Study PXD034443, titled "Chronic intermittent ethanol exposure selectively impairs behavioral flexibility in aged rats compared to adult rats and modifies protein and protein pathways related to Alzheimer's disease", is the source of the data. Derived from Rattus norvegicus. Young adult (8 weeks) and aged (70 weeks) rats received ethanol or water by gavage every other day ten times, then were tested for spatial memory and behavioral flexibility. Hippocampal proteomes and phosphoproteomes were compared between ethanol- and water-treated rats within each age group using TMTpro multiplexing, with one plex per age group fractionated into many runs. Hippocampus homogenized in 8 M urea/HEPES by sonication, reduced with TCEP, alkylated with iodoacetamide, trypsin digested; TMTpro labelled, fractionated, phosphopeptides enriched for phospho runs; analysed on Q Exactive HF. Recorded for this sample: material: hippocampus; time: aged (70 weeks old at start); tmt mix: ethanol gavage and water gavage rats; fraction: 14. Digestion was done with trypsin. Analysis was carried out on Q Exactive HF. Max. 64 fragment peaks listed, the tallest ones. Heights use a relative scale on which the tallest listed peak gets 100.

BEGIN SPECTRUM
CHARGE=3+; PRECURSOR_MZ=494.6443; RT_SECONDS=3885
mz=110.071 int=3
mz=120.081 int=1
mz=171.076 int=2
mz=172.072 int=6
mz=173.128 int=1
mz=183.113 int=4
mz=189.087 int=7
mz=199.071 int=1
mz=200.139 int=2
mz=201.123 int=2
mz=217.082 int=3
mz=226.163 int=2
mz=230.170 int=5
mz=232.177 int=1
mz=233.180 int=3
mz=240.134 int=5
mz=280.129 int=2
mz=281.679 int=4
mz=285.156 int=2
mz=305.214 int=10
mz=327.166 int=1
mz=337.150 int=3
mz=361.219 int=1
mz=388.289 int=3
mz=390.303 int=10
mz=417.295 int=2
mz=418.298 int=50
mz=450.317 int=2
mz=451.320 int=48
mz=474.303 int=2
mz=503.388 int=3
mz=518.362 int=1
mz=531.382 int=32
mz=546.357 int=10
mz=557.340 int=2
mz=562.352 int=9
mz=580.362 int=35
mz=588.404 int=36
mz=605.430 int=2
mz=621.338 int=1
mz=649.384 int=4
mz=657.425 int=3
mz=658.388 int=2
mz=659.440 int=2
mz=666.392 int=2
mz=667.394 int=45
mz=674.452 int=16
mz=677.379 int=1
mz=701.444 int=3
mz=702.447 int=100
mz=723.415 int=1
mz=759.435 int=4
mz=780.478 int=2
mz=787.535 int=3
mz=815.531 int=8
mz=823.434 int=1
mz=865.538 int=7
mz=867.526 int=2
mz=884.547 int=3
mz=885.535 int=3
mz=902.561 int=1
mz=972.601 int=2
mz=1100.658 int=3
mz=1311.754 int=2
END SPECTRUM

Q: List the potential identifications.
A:
- [TMTpro]-LIGNLSEK[TMTpro] | firm, 99%

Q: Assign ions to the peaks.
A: 172.07: internal GN, 173.13: internal LS-28, 183.11: internal LS-18, 189.09: internal SE-28, 199.07: internal SE-18, 201.12: internal LS, 217.08: internal SE, 226.16: y1^2, 281.68: y2-18^2, 285.16: internal IGN, 305.21: whole tag, 390.30: a1, 418.30: b1, 451.32: y1, 503.39: a2, 531.38: b2, 562.35: y2-18, 580.36: y2, 588.40: b3, 649.38: y3-18, 667.39: y3, 674.45: a4, 702.45: b4, 780.48: y4, 787.54: a5, 815.53: b5, 884.55: b6-18, 885.54: b6-17, 902.56: b6

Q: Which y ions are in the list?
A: y1, y2, y3 and y4.

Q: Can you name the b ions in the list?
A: b1, b2, b3, b4, b5 and b6.

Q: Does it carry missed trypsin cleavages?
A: Count: 0.

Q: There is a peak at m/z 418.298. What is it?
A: The ion at m/z 418.298 is b1, corresponding to the first residue (L), charge 1+.